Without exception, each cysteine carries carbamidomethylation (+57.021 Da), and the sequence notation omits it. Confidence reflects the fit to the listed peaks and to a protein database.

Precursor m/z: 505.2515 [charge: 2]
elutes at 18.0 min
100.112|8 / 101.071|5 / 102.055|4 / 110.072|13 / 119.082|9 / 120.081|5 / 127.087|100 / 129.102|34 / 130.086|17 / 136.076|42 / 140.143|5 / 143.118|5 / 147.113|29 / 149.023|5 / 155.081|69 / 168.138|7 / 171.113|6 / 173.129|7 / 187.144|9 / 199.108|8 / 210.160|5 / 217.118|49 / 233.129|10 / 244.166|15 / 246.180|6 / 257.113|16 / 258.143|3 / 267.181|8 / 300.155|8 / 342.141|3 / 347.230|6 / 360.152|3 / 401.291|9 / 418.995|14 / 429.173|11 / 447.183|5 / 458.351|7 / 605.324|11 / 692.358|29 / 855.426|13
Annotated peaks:
| m/z | ion |
|---|---|
| 147.113 | y1 |
| 246.180 | y2 |
| 347.230 | y3 |
| 605.324 | y6 |
| 692.358 | y7 |
| 855.426 | y8 |
| 155.081 | b2 |
| 129.102 | y1-18 |
| 130.086 | y1-17 |
| 127.087 | a2 |
| 360.152 | GSNT internal |
| 136.076 | imm(Y) |
Assignment: GPYSGSNTVK
Confidence in the match: 99%
Monoisotopic mass: 1008.4876 Da | Observed mass: 1008.488 Da | Peptide ends: one end was not made by the enzyme

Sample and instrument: The peptides come from proteins digested with trypsin. Instrument = Q Exactive; fragmentation = HCD.